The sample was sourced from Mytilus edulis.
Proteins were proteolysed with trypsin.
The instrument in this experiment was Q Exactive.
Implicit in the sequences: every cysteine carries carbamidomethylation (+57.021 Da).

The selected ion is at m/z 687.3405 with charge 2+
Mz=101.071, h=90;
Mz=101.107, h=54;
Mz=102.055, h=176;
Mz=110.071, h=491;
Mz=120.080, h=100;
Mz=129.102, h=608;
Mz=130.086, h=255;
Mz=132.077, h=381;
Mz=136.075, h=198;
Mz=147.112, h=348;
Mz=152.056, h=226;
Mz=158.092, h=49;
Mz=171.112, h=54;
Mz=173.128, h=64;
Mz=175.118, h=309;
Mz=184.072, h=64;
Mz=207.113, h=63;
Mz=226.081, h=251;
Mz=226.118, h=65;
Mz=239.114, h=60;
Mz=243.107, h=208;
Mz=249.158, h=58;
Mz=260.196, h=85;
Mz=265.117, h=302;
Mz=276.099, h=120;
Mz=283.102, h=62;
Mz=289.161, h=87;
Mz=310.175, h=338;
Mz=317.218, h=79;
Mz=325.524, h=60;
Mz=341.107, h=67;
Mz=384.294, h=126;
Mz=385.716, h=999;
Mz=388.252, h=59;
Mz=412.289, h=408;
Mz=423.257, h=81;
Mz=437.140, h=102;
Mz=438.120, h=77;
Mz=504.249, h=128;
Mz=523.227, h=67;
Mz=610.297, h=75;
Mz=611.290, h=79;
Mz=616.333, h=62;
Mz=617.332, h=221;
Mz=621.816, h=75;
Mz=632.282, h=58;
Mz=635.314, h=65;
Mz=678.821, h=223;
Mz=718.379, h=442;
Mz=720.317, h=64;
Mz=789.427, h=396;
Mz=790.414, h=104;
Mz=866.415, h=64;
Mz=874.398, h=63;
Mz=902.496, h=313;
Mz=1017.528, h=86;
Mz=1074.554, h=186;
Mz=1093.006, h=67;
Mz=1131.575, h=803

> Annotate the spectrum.
y1 +R	175.118
y2 +N	289.161
y4 +NT	504.249
y5 +I	617.332
y6 +T	718.379
y7 +A	789.427
y8 +L	902.496
y9 +D	1017.528
y10 +G	1074.554
y11 +G	1131.575
b2 +NQ	243.107
y1-NH3	158.092
y12-NH3++	621.816
b2-NH3	226.081
b3-NH3	283.102
parent-NH3++	678.821
immonium Q	101.071

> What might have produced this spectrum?
NQGGDLATINTNR (99%)

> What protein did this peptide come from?
MRC (MEDL_36099, A0A8S3SPP1), residues 433 to 445.

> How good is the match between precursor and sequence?
Taking 687.3420 as the calculated m/z, the error equals -2.2 ppm.